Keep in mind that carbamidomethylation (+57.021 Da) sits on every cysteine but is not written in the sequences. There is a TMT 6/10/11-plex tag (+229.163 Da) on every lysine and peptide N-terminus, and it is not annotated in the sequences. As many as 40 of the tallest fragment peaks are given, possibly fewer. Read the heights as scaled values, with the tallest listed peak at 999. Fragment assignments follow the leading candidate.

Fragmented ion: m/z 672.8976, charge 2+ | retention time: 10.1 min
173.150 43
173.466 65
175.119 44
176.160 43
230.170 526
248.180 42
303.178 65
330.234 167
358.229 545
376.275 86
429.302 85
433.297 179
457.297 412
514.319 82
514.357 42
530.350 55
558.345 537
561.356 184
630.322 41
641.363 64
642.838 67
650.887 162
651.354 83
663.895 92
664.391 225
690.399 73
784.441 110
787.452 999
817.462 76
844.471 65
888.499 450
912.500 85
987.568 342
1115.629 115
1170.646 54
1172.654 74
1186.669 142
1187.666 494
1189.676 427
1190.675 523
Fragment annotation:
  376.275 y1 +K
  433.297 y2 +G
  561.356 y3 +Q
  690.399 y4 +E
  787.452 y5 +P
  888.499 y6 +T
  987.568 y7 +V
  358.229 b1 +Q
  457.297 b2 +V
  558.345 b3 +T
  784.441 b5 +PE
  912.500 b6 +Q
  330.234 a1
  429.302 a2
  530.350 a3
  663.895 p-H2O^2
  664.391 p-NH3^2
  230.170 intact tag
Possible identities:
  QVTPEQGK [99%]
Mods: only the fixed ones
Elemental formula: C53[13C]8H103N13[15N]2O18
Precursor error: -0.6 ppm
Matched intensity: 65%
Bonds covered: 7 of 7
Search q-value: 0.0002

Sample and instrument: Derived from Thermochaetoides thermophila. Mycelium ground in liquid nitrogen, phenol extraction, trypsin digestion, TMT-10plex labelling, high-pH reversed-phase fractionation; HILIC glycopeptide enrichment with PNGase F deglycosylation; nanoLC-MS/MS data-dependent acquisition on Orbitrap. The sample: strain: CGMCC 3.17990; material: mycelium; medium: CCM medium; time: 3 days growth; temperature: 30, 50 and 55 °C mixed in one TMT set; fraction: 15. Digested with trypsin. Spectra were recorded on Q Exactive Plus using HCD fragmentation.